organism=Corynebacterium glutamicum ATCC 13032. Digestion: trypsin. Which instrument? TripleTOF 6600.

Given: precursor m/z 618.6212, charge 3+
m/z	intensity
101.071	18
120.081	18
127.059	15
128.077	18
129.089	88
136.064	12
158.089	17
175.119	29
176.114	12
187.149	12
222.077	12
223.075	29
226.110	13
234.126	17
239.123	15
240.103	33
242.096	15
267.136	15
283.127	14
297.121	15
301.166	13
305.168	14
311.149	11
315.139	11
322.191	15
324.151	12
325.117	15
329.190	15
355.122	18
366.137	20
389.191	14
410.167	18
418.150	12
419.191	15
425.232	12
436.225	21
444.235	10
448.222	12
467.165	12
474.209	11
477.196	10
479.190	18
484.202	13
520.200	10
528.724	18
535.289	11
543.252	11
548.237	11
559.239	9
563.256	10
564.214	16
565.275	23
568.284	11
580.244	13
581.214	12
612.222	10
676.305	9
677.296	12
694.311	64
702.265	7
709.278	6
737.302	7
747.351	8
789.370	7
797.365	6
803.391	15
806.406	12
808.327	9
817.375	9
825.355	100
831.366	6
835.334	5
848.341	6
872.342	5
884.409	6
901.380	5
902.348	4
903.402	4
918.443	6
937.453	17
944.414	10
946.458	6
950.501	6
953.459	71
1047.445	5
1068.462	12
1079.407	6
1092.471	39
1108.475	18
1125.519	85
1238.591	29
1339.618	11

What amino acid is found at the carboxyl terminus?
It is arginine (R).

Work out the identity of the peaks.
  101.071 a1
  120.081 imm. F
  175.119 y1
  297.121 b3-NH3
  322.191 y2
  436.225 y3
  520.200 EENF internal
  548.237 y4-NH3
  563.256 y9^2+
  565.275 y4
  676.305 y5-H2O
  677.296 y5-NH3
  694.311 y5
  808.327 y6-NH3
  825.355 y6
  831.366 b15-H2O^2+
  953.459 y7
  1068.462 y8
  1108.475 y9-NH3
  1125.519 y9
  1238.591 y10
  1339.618 y11

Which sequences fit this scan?
QQGNSTIGDKMEENFR
Conf.: 0.99

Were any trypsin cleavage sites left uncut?
1 missed, following K10.